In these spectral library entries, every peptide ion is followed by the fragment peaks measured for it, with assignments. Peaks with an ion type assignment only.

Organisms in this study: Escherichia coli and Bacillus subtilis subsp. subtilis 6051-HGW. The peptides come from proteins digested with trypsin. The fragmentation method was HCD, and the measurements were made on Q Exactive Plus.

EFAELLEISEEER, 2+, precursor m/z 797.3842
1004.49: 1.000 y8
891.41: 0.926 y7
1117.57: 0.568 y9
649.28: 0.558 y5
762.36: 0.556 y6
201.09: 0.388 int. AE
249.12: 0.333 a2
459.19: 0.327 b4-H2O
330.15: 0.284 b3-H2O
1317.65: 0.283 y11
314.17: 0.204 int. AEL
175.12: 0.194 y1
348.16: 0.186 b3
1246.61: 0.182 y10
120.08: 0.181 imm F
277.12: 0.180 b2
572.27: 0.171 b5-H2O
477.20: 0.159 b4
304.16: 0.143 y2
243.13: 0.133 int. EL
562.25: 0.131 y4
590.28: 0.128 b5
259.11: 0.108 b2-H2O
433.20: 0.085 y3
356.22: 0.073 int. ELL
703.37: 0.073 b6
461.24: 0.071 int. FAEL
873.40: 0.062 y7-H2O
832.41: 0.061 b7
219.11: 0.025 int. FA
1228.60: 0.023 y10-H2O
Confidence in the match: almost certain